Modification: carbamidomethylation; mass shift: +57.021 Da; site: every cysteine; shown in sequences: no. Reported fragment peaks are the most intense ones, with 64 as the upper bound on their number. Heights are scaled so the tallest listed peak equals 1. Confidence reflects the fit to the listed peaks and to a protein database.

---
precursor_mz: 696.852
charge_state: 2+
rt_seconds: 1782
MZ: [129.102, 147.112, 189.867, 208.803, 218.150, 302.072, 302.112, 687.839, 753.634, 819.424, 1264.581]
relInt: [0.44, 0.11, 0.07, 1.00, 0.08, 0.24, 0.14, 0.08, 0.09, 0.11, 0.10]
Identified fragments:
- 147.112: y(1)+ +K
- 218.150: y(2)+ +A
- 819.424: y(8)+
- 1264.581: y(13)+
- 129.102: y(1)-H2O+
- 687.839: precursor-H2O++
Candidate sequences:
  KSGSVDNSIADTAK (confidence 90%)
Backbone bonds with an ion: 4 of 13 | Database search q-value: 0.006 | Taxon: Liquorilactobacillus hordei

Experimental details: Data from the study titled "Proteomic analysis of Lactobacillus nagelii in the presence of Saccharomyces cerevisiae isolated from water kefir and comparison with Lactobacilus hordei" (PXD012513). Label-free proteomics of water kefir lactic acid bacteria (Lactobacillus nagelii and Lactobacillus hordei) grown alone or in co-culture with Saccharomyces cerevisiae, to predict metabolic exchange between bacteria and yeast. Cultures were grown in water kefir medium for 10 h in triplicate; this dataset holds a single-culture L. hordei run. Sample conditions: organism: Liquorilactobacillus hordei; strain: TMW 1.1822; material: whole culture cells; treatment: none (single culture); time: 10 hour; medium: water kefir medium. The sample was digested using trypsin. Fragmentation was carried out by HCD, with Q Exactive HF as the instrument.